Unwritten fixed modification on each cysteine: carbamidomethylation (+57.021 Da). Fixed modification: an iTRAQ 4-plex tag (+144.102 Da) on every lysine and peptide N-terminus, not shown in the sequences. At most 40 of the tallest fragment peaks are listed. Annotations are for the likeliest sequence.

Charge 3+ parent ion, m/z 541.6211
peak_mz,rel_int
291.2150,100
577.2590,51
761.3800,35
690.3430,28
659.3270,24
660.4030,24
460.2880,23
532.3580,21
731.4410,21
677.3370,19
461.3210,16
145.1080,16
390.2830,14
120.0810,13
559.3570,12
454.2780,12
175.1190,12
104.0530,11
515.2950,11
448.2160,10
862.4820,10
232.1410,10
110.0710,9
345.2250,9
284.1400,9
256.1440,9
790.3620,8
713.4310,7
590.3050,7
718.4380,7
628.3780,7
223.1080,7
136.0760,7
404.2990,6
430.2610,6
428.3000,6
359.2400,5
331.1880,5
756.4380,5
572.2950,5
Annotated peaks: 291.22 is y1; 390.28 is y2; 461.32 is y3; 532.36 is y4; 718.44 is y5; 331.19 is b1; 590.31 is b4; 677.34 is b5; 572.30 is b4-H2O; 659.33 is b5-H2O; 790.36 is b6-H2O; 104.05 is imm(M); 145.11 is tag ion
Best candidate: WTSASMPWAAVK
Probability correct: 0.90
PTMs: only the fixed ones
Precursor mass error: -7.1 ppm
Explained intensity: 41%
Source protein: Isoaspartyl peptidase/L-asparaginase (Asrgl1, Q8C0M9)
Organism: Mus musculus
Measured neutral mass: 1621.841 Da
Residues whose order the peaks leave open: T2-A4, M6-P7

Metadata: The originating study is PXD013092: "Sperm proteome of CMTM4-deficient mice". In terms of species, the sample is from Mus musculus. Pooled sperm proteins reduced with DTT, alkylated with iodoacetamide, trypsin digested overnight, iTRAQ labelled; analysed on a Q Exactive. Recorded for this sample: material: sperm; itraq mix: Cmtm4 knockout and wild type. enzyme=trypsin. Run on Q Exactive.